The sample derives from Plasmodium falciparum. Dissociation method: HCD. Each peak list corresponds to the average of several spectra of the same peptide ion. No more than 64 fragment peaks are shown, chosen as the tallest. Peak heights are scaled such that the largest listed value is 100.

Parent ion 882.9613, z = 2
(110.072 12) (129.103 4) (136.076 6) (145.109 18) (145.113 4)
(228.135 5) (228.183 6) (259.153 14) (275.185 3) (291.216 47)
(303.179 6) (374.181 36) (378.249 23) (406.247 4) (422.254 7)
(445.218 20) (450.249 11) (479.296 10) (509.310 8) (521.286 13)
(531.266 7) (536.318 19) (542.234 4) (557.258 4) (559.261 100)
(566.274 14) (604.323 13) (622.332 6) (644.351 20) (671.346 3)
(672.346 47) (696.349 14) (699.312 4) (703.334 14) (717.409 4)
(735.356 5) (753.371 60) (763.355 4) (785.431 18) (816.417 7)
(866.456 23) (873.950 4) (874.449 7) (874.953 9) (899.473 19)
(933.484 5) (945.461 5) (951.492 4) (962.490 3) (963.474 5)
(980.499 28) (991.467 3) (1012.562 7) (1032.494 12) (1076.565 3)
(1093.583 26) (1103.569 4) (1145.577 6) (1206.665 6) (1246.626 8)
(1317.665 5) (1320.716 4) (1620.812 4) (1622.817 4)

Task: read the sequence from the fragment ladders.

The precursor at m/z 882.9613 with charge 2+ has a neutral mass of 1763.908 Da.

y series, C-terminal end first, starting from the mass of water plus a proton (19.018):
y1 291.216: +272.198 = K(+144.10)
y2 378.249: +87.033 = S
y3 479.296: +101.047 = T
y4 536.318: +57.022 = G
y 696.349: +160.031 = a gap that may be C + G (this step gives no order)
y 753.371: +57.022 = G
y 866.456: +113.085 = L/I
y 980.499: +114.043 = N
y 1093.583: +113.084 = L/I
y 1206.665: +113.082 = L/I
y 1320.716: +114.051 = N
Going from the last y ion to the whole peptide (MH+): 444.20 = a stretch that the mass alone does not identify

The b-ion series, read from the N-terminus, with a start of 1.007 (one proton):
b1 259.153: +258.146 = N with the terminal +144.10
b2 374.181: +115.028 = D
b3 445.218: +71.037 = A
b4 559.261: +114.043 = N
b5 672.346: +113.085 = L/I
b6 785.431: +113.085 = L/I
b7 899.473: +114.042 = N
b8 1012.562: +113.089 = L/I

Sequence with mass gaps: (itraq4)-NDANLLNLG{160.031}GTSK(itraq4). L = Leu or Ile.

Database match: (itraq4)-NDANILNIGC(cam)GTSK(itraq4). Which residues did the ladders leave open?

Gap 160.031 -> C(cam) (160.031)
Peptide mass: 1763.908 Da (calculated).

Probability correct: 99%
Fragment assignments:
559.26	b4
753.37	y6
291.22	y1
672.35	b5
374.18	b2
980.50	y8
1093.58	y9
378.25	y2
866.46	y7
445.22	b3
644.35	a5
899.47	b7
536.32	y4
145.11	cleaved tag
785.43	b6
696.35	y5
259.15	b1
479.30	y3
874.95	prec-NH3²⁺ iso1
531.27	a4
1012.56	b8
874.45	prec-NH3²⁺
1206.67	y10
963.47	y8-NH3
735.36	y6-H2O
228.14	internal NI
1320.72	y11
542.23	b4-NH3
962.49	y8-H2O
1076.57	y9-NH3